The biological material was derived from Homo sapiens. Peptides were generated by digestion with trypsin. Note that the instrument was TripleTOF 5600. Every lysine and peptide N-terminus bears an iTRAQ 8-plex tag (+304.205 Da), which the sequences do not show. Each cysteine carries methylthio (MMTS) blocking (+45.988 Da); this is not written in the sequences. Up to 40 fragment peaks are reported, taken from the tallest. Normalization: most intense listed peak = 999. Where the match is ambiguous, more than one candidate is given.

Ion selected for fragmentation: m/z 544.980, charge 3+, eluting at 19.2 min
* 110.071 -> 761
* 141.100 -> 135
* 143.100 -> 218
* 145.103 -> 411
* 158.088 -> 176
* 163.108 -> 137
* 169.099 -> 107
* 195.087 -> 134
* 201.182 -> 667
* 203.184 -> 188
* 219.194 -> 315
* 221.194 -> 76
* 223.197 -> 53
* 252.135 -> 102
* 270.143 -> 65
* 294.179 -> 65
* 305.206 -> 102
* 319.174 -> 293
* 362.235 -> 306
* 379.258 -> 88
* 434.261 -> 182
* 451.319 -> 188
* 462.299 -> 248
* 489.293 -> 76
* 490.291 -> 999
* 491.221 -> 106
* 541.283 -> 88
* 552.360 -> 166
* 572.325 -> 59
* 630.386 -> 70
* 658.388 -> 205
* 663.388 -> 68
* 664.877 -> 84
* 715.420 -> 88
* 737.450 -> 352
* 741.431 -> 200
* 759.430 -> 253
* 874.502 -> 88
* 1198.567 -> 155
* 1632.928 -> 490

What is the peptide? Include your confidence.
GQPATHGQTK [99%]

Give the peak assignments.
490.291 (b2); 110.071 (imm. H); 1632.928 (precursor); 737.450 (y4); 362.235 (b1); 759.430 (b5); 462.299 (a2); 658.388 (b4); 741.431 (b5-H2O); 451.319 (y1); 552.360 (y2); 195.087 (internal HG); 169.099 (internal PA); 252.135 (internal PAT-H2O); 541.283 (b8^2); 874.502 (y5); 630.386 (a4); 663.388 (y3-NH3); 270.143 (internal PAT); 572.325 (y8^2)